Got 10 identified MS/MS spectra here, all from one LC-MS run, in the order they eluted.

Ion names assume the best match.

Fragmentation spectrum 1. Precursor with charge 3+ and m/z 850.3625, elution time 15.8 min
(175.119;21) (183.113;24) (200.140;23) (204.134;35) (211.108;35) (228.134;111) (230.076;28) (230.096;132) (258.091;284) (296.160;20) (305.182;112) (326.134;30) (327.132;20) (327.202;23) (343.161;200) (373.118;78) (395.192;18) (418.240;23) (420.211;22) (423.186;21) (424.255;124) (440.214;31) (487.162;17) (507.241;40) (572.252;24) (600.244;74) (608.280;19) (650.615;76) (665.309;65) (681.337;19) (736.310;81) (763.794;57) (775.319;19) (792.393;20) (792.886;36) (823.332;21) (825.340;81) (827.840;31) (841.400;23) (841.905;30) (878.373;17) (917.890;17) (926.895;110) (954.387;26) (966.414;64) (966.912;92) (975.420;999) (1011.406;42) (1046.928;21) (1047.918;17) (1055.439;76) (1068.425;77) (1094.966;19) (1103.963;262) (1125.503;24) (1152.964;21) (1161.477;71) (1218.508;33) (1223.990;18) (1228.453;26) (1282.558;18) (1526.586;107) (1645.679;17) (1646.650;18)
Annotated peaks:
204.134 y2
305.182 y3
420.211 y4
507.241 y5
665.309 y7
825.340 y8
954.387 y9
1011.406 y10
1068.425 y11
1228.453 y12
1526.586 y15
763.794 y15 2+
827.840 y16 2+
878.373 y17 2+
926.895 y18 2+
975.420 y19 2+
1055.439 y20 2+
1103.963 y21 2+
736.310 y21 3+
1161.477 y22 2+
228.134 b2
343.161 b3
440.214 b4
600.244 b5
917.890 y18-H2O 2+
966.414 y19-H2O 2+
966.912 y19-NH3 2+
1046.928 y20-NH3 2+
1094.966 y21-H2O 2+
1152.964 y22-NH3 2+
211.108 b2-NH3
326.134 b3-NH3
423.186 b4-NH3
200.140 a2
572.252 a5
230.076 internal ND
230.096 internal PC[+57.0215]-CO
258.091 internal PC[+57.0215]
296.160 internal PPT
327.132 internal NDP
327.202 internal PTK
373.118 internal DPC[+57.0215]
424.255 internal PPTK
487.162 internal NDPC[+57.0215]
681.337 internal PC[+57.0215]PPTK
Sequence: INDPC[+57.0215]PPTKPSNC[+57.0215]GGEC[+57.0215]GTSDTGK (firm)
Mods: carbamidomethylation on C5, carbamidomethylation on C13 and carbamidomethylation on C17
Molecular formula: C100H161N31O41S3
Intensity explained: 89%

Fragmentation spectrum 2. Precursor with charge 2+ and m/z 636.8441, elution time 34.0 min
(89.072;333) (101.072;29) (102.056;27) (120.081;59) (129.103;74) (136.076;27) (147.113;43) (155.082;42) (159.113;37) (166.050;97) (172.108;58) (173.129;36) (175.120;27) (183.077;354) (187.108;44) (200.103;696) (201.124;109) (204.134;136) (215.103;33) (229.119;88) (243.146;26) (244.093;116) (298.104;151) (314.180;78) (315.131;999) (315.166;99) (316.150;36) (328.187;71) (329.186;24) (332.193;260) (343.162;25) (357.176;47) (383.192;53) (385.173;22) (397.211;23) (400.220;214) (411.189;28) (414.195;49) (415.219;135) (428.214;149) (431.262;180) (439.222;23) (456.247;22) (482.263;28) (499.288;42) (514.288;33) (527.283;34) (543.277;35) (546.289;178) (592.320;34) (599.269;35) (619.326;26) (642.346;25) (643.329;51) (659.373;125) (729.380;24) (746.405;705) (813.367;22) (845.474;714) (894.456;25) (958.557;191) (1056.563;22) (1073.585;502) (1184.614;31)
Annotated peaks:
147.113 y1
204.134 y2
332.193 y3
431.262 y4
546.289 y5
659.373 y6
746.405 y7
845.474 y8
958.557 y9
1073.585 y10
200.103 b2
315.131 b3
428.214 b4
527.283 b5
129.103 y1-H2O
187.108 y2-NH3
314.180 y3-H2O
315.166 y3-NH3
642.346 y6-NH3
729.380 y7-NH3
1056.563 y10-NH3
1184.614 y11-NH3
592.320 y11-H2O 2+
183.077 b2-NH3
298.104 b3-NH3
411.189 b4-NH3
172.108 a2
400.220 a4
499.288 a5
173.129 internal SL-CO
201.124 internal SL
215.103 internal DV
229.119 internal DI
244.093 internal QD
316.150 internal SLD
328.187 internal DIV
343.162 internal DVQ
357.176 internal QDI
415.219 internal DIVS
456.247 internal QDIV
101.072 Q immonium
329.186 internal DIV isotope
Sequence: AQDIVSLDVQGK (firm)
Mods: none
Molecular formula: C54H93N15O20
Intensity explained: 86%

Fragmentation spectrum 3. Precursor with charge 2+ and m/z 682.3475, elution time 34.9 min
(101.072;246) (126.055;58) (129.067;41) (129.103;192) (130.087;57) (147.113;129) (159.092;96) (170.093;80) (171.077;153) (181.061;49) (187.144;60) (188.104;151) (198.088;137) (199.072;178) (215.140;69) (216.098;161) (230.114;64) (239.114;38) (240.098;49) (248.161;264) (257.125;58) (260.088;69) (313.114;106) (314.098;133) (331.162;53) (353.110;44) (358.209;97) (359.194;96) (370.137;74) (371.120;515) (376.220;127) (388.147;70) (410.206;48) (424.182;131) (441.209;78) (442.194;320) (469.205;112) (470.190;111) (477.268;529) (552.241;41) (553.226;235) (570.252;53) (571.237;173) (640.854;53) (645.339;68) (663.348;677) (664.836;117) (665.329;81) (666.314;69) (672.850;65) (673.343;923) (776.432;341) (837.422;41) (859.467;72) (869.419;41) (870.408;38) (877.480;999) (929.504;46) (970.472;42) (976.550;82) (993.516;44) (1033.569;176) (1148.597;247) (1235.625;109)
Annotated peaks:
147.113 y1
248.161 y2
376.220 y3
477.268 y4
663.348 y5
776.432 y6
877.480 y7
976.550 y8
1033.569 y9
1148.597 y10
1235.625 y11
216.098 b2
388.147 b4
129.103 y1-H2O
130.087 y1-NH3
358.209 y3-H2O
359.194 y3-NH3
645.339 y5-H2O
859.467 y7-H2O
198.088 b2-H2O
199.072 b2-NH3
313.114 b3-H2O
314.098 b3-NH3
370.137 b4-H2O
371.120 b4-NH3
469.205 b5-H2O
470.190 b5-NH3
570.252 b6-H2O
571.237 b6-NH3
869.419 b8-H2O
870.408 b8-NH3
970.472 b9-H2O
101.072 a1
188.104 a2
673.343 parent-H2O 2+
187.144 internal TL-CO
215.140 internal TL
230.114 internal TQ
260.088 internal SDG
331.162 internal TQT
159.092 W immonium
Sequence: QSDGVTLWTQTK (firm)
Mods: none
Molecular formula: C59H94N16O21
Intensity explained: 80%

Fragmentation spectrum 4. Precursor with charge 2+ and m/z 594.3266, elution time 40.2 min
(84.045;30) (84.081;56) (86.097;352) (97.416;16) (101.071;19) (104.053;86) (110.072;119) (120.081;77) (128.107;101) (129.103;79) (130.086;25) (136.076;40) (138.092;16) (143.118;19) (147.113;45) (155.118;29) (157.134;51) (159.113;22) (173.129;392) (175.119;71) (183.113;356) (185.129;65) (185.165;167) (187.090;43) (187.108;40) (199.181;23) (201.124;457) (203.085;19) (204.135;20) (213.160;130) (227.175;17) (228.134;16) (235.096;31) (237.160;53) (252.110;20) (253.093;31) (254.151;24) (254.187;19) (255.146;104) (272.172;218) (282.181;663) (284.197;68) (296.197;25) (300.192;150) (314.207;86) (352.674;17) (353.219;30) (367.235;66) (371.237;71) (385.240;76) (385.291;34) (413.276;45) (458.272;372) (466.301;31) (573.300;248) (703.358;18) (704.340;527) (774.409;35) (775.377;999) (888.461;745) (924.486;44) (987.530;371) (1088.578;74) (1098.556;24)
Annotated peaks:
175.119 y1
272.172 y2
371.237 y3
458.272 y4
573.300 y5
704.340 y6
352.674 y6 2+
775.377 y7
888.461 y8
987.530 y9
1088.578 y10
201.124 b2
300.192 b3
413.276 b4
255.146 y2-NH3
183.113 b2-H2O
282.181 b3-H2O
466.301 b5-H2O
173.129 a2
157.134 internal LA-CO
159.113 internal SV-CO
185.129 internal LA
185.165 internal VL-CO
187.108 internal SV
203.085 internal AM
213.160 internal VL
284.197 internal VLA
296.197 internal TVL-H2O
314.207 internal TVL
385.240 internal TVLA
86.097 L/I immonium
104.053 M immonium
Sequence: VTVLAMDSVPR (firm)
Mods: none
Molecular formula: C51H90N14O16S
Intensity explained: 85%

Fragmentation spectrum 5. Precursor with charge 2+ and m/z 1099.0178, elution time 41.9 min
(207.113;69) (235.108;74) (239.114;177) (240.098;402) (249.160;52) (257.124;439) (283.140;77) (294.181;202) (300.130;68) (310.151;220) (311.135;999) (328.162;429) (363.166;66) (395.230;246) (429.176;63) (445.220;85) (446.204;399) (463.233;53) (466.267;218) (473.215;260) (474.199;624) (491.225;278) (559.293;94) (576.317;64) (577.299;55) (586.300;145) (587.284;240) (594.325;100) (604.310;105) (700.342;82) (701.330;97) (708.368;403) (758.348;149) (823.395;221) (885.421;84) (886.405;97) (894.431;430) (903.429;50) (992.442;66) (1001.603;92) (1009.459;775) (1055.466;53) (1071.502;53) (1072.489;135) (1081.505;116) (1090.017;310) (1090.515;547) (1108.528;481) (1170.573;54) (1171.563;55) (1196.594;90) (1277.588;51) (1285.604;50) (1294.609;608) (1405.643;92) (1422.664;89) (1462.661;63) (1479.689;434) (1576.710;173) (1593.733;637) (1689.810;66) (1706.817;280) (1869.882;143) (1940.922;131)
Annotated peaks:
294.181 y2
395.230 y3
466.267 y4
594.325 y5
708.368 y6
823.395 y7
894.431 y8
1009.459 y9
1108.528 y10
1294.609 y11
1422.664 y12
1479.689 y13
1593.733 y14
1706.817 y15
1869.882 y16
1940.922 y17
257.124 b2
328.162 b3
491.225 b4
604.310 b5
903.429 b8
576.317 y5-H2O
577.299 y5-NH3
992.442 y9-NH3
1277.588 y11-NH3
1405.643 y12-NH3
1462.661 y13-NH3
1576.710 y14-NH3
239.114 b2-H2O
240.098 b2-NH3
310.151 b3-H2O
311.135 b3-NH3
473.215 b4-H2O
474.199 b4-NH3
586.300 b5-H2O
587.284 b5-NH3
700.342 b6-H2O
701.330 b6-NH3
758.348 b7-NH3
885.421 b8-H2O
886.405 b8-NH3
1071.502 b9-H2O
1072.489 b9-NH3
1170.573 b10-H2O
1171.563 b10-NH3
1285.604 b11-H2O
463.233 a4
1090.017 parent-H2O 2+
1090.515 parent-NH3 2+
207.113 internal AY-CO
235.108 internal AY
300.130 internal NGQ
363.166 internal QAY
429.176 internal ADNQ
Sequence: QQAYINGQWVDADNQATFK (firm)
Mods: none
Molecular formula: C97H141N27O32
Intensity explained: 92%

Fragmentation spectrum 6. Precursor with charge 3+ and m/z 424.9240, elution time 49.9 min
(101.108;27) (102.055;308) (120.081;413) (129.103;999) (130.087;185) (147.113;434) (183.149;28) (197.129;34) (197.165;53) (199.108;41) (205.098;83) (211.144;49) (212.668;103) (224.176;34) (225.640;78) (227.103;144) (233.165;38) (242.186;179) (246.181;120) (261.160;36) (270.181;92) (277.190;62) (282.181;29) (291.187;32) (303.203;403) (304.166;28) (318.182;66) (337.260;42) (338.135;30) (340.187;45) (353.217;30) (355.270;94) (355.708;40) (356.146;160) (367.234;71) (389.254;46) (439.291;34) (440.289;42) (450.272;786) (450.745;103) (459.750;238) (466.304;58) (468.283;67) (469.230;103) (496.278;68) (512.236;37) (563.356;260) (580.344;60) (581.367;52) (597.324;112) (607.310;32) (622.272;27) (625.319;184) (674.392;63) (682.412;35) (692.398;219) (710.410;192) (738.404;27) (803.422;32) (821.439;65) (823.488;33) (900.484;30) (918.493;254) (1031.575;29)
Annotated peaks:
147.113 y1
246.181 y2
303.203 y3
450.272 y4
225.640 y4 2+
563.356 y5
282.181 y5 2+
692.398 y6
821.439 y7
918.493 y8
459.750 y8 2+
1031.575 y9
580.344 y10 2+
242.186 b2
355.270 b3
581.367 b5
291.187 b5 2+
710.410 b6
355.708 b6 2+
823.488 b7
129.103 y1-H2O
130.087 y1-NH3
674.392 y6-H2O
900.484 y8-H2O
450.745 y8-H2O 2+
224.176 b2-H2O
337.260 b3-H2O
682.412 a6
183.149 internal LP-CO
199.108 internal PE-CO
205.098 internal FG
211.144 internal LP
227.103 internal PE
233.165 internal IF-CO
261.160 internal IF
304.166 internal FGV
318.182 internal IFG
338.135 internal PEE-H2O
340.187 internal LPE
356.146 internal PEE
468.283 internal KLPE
469.230 internal LPEE
101.108 K immonium
102.055 E immonium
120.081 F immonium
Sequence: IKLPEEIFGVK (firm)
Mods: none
Molecular formula: C61H101N13O16
Intensity explained: 86%

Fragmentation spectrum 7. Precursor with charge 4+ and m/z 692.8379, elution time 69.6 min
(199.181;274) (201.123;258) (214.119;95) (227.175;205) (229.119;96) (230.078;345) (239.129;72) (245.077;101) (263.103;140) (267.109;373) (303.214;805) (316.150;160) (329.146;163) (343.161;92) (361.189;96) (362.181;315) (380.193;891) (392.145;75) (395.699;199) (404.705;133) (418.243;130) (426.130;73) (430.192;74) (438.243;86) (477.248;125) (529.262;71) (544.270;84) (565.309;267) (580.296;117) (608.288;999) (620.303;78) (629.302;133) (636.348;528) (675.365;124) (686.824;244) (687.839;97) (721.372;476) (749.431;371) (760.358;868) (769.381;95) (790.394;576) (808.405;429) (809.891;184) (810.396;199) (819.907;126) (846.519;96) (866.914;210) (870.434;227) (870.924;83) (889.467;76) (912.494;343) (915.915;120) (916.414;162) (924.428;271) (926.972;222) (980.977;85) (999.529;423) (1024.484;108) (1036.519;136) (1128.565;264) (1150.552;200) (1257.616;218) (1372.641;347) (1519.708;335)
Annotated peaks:
303.214 y2
418.243 y3
565.309 y4
636.348 y5
749.431 y6
912.494 y7
999.529 y8
1128.565 y9
1257.616 y10
1372.641 y11
686.824 y11 2+
1519.708 y12
760.358 y12 2+
809.891 y13 2+
866.914 y14 2+
924.428 y15 2+
980.977 y16 2+
1024.484 y17 2+
267.109 b2
380.193 b3
477.248 b4
239.129 b4 2+
608.288 b5
721.372 b6
361.189 b6 2+
808.405 b7
404.705 b7 2+
1036.519 b9
1150.552 b10
620.303 y10-H2O 2+
915.915 y15-NH3 2+
362.181 b3-H2O
790.394 b7-H2O
395.699 b7-H2O 2+
580.296 a5
201.123 internal LS
214.119 internal NV
229.119 internal LD
230.078 internal DN
245.077 internal DE
263.103 internal FD
316.150 internal SLD
329.146 internal DNV
343.161 internal LDN
392.145 internal FDE
430.192 internal SLDN
810.396 y13 2+ isotope
916.414 y15-NH3 2+ isotope
Sequence: HEIPMLSLDNVFDEESYLAFDKR (firm)
Mods: none
Molecular formula: C124H186N30O40S
Intensity explained: 87%

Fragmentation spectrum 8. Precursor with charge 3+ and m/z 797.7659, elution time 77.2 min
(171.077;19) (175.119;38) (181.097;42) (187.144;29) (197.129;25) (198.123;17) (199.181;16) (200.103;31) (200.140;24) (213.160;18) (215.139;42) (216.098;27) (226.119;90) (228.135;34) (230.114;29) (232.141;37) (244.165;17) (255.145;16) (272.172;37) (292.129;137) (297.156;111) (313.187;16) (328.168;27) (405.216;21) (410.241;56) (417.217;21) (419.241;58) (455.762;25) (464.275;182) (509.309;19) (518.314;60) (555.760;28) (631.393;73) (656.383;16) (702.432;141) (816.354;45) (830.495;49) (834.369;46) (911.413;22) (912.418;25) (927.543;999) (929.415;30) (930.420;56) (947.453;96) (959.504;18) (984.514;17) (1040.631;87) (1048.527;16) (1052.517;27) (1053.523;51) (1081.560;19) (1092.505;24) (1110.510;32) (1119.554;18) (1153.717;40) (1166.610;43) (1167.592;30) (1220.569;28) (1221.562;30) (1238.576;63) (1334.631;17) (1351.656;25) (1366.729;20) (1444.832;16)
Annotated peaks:
175.119 y1
272.172 y2
419.241 y3
518.314 y4
631.393 y5
702.432 y6
830.495 y7
927.543 y8
464.275 y8 2+
1040.631 y9
1153.717 y10
1444.832 y12
215.139 b2
417.217 b4
834.369 b8
947.453 b9
1110.510 b10
1238.576 b11
1351.656 b12
255.145 y2-NH3
455.762 y8-NH3 2+
197.129 b2-H2O
328.168 b3-H2O
816.354 b8-H2O
930.420 b9-NH3
1092.505 b10-H2O
1220.569 b11-H2O
1334.631 b12-NH3
187.144 a2
198.123 internal PQ-CO
200.103 internal QA
213.160 internal IV
226.119 internal PQ
292.129 internal YQ
297.156 internal PQA
313.187 internal QAI
405.216 internal IYQ
410.241 internal LPQA
509.309 internal PQAIV
656.383 internal PQAIVF
1221.562 b11-H2O isotope
Sequence: LTMATDNSIYQLLPQAIVFPR (firm)
Mods: none
Molecular formula: C109H175N27O31S
Intensity explained: 83%

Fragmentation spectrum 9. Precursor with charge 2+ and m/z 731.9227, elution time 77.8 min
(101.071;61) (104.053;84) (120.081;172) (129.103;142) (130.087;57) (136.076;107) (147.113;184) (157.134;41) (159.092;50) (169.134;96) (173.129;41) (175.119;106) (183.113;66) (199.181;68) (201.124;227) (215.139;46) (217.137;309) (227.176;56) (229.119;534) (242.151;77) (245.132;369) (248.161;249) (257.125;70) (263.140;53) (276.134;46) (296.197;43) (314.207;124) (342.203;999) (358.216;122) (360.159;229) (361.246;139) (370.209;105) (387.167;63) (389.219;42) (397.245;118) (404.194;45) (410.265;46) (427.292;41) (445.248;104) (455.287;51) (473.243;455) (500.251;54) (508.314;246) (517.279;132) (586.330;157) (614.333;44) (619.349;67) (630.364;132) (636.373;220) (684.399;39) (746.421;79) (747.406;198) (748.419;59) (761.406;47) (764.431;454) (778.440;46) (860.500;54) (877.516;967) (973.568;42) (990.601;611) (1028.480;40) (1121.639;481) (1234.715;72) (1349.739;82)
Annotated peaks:
147.113 y1
248.161 y2
361.246 y3
508.314 y4
636.373 y5
764.431 y6
877.516 y7
990.601 y8
1121.639 y9
1234.715 y10
229.119 b2
342.203 b3
473.243 b4
586.330 b5
129.103 y1-H2O
130.087 y1-NH3
619.349 y5-NH3
746.421 y6-H2O
747.406 y6-NH3
973.568 y8-NH3
201.124 a2
314.207 a3
445.248 a4
199.181 internal II-CO
215.139 internal LT
217.137 internal IM-CO
227.176 internal II
242.151 internal IQ
245.132 internal IM
257.125 internal QQ
276.134 internal QF
358.216 internal IMI
360.159 internal DIM
370.209 internal IQQ
389.219 internal QFL
404.194 internal QQF
517.279 internal IQQF
101.071 Q immonium
104.053 M immonium
120.081 F immonium
748.419 y6-NH3 isotope
Sequence: LDIMIIQQFLTK (firm)
Mods: none
Molecular formula: C68H115N15O18S
Intensity explained: 86%

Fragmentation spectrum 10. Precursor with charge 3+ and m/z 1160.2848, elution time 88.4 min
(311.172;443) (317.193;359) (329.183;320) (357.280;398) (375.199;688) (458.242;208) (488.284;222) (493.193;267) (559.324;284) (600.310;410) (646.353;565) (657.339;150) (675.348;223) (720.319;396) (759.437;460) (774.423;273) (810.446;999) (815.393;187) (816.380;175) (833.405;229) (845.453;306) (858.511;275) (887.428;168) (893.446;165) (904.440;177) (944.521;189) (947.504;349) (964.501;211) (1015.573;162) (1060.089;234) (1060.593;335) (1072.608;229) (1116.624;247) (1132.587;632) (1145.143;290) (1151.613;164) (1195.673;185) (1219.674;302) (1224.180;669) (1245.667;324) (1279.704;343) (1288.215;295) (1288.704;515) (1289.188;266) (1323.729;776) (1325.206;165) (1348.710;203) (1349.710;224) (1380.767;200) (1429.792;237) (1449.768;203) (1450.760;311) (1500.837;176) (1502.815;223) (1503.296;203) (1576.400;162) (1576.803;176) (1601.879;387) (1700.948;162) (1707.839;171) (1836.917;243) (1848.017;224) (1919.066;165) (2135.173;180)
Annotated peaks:
317.193 y3
600.310 y6
810.446 y8
947.504 y9
1132.587 y11
1245.667 y12
1429.792 y14
1500.837 y15
1601.879 y16
1700.948 y17
1848.017 y18
1919.066 y19
1060.089 y21 2+
1116.624 y22 2+
1145.143 y23 2+
1195.673 y24 2+
1224.180 y25 2+
1288.215 y26 2+
1323.729 y27 2+
329.183 b3
720.319 b6
833.405 b7
904.440 b8
1279.704 y26-NH3 2+
311.172 b3-H2O
458.242 b4-H2O
815.393 b7-H2O
816.380 b7-NH3
887.428 b8-NH3
493.193 internal TFED
1060.593 y21 2+ isotope
1288.704 y26 2+ isotope
1289.188 y26 2+ 2nd isotope
Sequence: NLTFEDIAQGTGLSLAFVTAALLGQHPLPADAAR (firm)
Mods: none
Molecular formula: C156H248N42O48
Intensity explained: 58%
Probably co-isolated: FGVSAAAAVAVAAGGAAEAVEEQTEFDVVLSAIGGNK/3 at m/z 1159.59, with y4 375.199, y5 488.284, y6 559.324, y7 646.353, b8 675.348, y8 759.437, b9 774.423, b10 845.453, y9 858.511, b11 944.521, y11 1072.608, y12 1219.674, y13 1348.710, y14 1449.768

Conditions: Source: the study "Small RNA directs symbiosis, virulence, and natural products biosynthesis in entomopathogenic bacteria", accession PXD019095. The analysed material came from Photorhabdus laumondii. The peptides result from digestion with trypsin. Spectrometer: Q Exactive.